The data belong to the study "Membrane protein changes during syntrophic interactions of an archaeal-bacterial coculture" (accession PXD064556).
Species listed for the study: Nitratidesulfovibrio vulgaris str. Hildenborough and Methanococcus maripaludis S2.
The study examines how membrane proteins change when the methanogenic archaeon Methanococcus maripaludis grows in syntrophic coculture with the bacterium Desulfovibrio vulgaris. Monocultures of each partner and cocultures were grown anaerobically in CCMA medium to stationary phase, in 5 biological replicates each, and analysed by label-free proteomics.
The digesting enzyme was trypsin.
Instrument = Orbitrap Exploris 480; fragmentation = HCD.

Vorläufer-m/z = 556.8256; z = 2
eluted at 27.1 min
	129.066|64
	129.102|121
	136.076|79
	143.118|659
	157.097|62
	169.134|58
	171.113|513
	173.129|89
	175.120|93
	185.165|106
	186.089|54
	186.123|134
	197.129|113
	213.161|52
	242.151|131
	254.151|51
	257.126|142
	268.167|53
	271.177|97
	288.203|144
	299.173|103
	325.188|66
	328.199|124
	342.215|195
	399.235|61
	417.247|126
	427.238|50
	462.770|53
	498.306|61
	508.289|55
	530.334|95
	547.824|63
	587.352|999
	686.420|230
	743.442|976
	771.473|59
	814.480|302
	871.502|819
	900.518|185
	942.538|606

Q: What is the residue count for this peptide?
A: Peptide length = 12 residues.

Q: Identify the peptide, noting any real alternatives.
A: GLAGAGVGIELR
Reliability: secure, 99%
Alternatives: n/a

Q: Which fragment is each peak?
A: 175.12 -> y1; 288.20 -> y2; 417.25 -> y3; 530.33 -> y4; 587.35 -> y5; 686.42 -> y6; 743.44 -> y7; 814.48 -> y8; 871.50 -> y9; 942.54 -> y10; 171.11 -> b2; 242.15 -> b3; 299.17 -> b4; 271.18 -> y2-NH3; 399.24 -> y3-H2O; 462.77 -> y10-H2O++; 508.29 -> b7-H2O; 143.12 -> a2; 547.82 -> p-H2O++; 129.07 -> AG internal; 129.10 -> GV-CO internal; 157.10 -> GV internal; 186.09 -> GAG internal; 257.13 -> AGAG internal

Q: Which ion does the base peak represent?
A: The peak at m/z 587.352 is y5: the last 5 residues (GIELR), charge 1+.